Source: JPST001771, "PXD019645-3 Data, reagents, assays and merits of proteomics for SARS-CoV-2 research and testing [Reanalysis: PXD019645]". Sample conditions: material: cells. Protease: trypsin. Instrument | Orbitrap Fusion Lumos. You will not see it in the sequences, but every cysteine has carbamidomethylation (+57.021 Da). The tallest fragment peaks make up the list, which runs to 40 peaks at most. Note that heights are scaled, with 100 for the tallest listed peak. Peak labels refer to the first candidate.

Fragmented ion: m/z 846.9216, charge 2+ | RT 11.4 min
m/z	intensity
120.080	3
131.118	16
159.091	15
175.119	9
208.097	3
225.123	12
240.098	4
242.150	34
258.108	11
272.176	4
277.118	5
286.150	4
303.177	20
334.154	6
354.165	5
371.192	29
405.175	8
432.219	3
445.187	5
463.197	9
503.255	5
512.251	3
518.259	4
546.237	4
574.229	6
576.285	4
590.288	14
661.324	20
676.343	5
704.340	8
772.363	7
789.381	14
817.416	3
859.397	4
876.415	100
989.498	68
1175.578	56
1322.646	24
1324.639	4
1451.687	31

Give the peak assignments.
175.119 y1+ +R, 303.177 y2+ +Q, 432.219 y3+ +E, 503.255 y4+ +A, 590.288 y5+ +S, 661.324 y6+ +A, 789.381 y7+ +Q, 876.415 y8+ +S, 989.498 y9+ +I, 1175.578 y10+ +W, 1322.646 y11+ +F, 1451.687 y12+ +E, 242.150 b2+ +LQ, 371.192 b3+ +E, 518.259 b4+ +F, 704.340 b5+ +W, 817.416 b6+ +I, 286.150 y2-NH3+, 772.363 y7-NH3+, 859.397 y8-NH3+, 225.123 b2-NH3+, 354.165 b3-NH3+, 676.343 a5+, 240.098 int. QE-H2O, 258.108 int. QE, 277.118 int. EF, 334.154 int. FW, 405.175 int. QEF, 445.187 int. EFW-H2O, 463.197 int. EFW, 120.080 imm F, 159.091 imm W

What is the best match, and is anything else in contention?
LQEFWISQASAEQR, 99%